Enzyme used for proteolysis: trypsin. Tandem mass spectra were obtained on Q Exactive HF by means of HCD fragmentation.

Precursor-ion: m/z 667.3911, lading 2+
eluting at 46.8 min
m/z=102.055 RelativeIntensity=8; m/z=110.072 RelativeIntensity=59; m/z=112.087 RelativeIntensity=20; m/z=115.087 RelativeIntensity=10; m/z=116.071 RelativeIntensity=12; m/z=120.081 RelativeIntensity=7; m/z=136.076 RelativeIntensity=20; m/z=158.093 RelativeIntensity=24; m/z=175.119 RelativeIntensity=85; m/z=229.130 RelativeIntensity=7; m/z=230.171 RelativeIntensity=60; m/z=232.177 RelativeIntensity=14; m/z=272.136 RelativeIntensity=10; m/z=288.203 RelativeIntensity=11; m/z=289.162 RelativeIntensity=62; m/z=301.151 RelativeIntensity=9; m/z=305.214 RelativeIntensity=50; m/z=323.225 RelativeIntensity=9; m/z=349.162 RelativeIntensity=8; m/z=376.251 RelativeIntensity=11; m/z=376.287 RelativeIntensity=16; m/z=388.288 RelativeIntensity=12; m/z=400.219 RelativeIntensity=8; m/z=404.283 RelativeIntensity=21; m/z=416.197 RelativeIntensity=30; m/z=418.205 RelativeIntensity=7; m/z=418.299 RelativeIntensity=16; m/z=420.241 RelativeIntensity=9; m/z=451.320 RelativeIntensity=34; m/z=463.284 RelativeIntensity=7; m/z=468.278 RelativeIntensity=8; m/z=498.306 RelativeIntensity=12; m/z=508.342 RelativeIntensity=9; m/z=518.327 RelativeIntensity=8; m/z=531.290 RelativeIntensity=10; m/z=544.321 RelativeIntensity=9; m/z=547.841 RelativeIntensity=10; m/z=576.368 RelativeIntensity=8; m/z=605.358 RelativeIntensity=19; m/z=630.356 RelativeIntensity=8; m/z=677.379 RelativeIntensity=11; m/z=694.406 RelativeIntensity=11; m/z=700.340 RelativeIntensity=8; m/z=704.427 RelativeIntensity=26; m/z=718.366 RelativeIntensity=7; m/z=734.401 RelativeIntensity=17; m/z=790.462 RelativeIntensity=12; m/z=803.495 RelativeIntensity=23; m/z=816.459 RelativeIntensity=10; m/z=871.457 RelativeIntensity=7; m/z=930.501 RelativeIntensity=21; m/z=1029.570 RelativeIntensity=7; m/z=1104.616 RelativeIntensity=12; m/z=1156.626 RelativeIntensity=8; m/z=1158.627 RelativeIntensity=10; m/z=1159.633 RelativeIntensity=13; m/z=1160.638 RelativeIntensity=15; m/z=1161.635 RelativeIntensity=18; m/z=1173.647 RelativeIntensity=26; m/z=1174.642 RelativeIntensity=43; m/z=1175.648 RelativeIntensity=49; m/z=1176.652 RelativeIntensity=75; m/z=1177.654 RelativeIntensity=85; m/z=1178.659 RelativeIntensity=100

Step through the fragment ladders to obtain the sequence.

The neutral mass calculated from the precursor m/z 667.3911 and charge 2+ is 1332.768 Da.

y series read C-terminus first; origin at water plus a proton (19.018):
y1 175.119: +156.101 = R
y(n) 289.162: +114.043 = perhaps N, or G + G
y(n) 418.205: +129.043 = E
y(n) 531.290: +113.085 = L/I
y(n) 630.356: +99.066 = V
y(n) 816.459: +186.103 = a gap that may be S + V (this step gives no order)
y(n) 930.501: +114.042 = N
Going from the last y ion to the whole peptide (MH+): 403.27 = V with the terminal +304.21

Stepping through the b ions from the N-terminus, beginning from a proton (1.007):
b1 404.283: +403.276 = V with the terminal +304.21
b2 518.327: +114.044 = N
b3 605.358: +87.031 = S
b4 704.427: +99.069 = V
b5 803.495: +99.068 = V

These steps get as far as [+304.2071]-VNSVVLE<gap 114.043>R, leaving the gaps open. Each L may be isoleucine.

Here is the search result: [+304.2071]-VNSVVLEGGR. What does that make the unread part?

GG accounts for the 114.043 gap (calc. 114.043).
Whole peptide: calculated 1332.769 Da, measured 1332.768.

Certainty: very high, 99%
Identified fragments: Imm-E 102.055; Imm-R-NH3 112.087; y1-NH3 158.093; y1 175.119; y3-NH3 272.136; y3 289.162; internal NSV 301.151; tag ion 305.214; a1 376.287; y8-NH3^2 400.219; b1 404.283; y4 418.205; b2 518.327; y5 531.290; b3 605.358; y6 630.356; b4 704.427; b5 803.495; y8 816.459; y9 930.501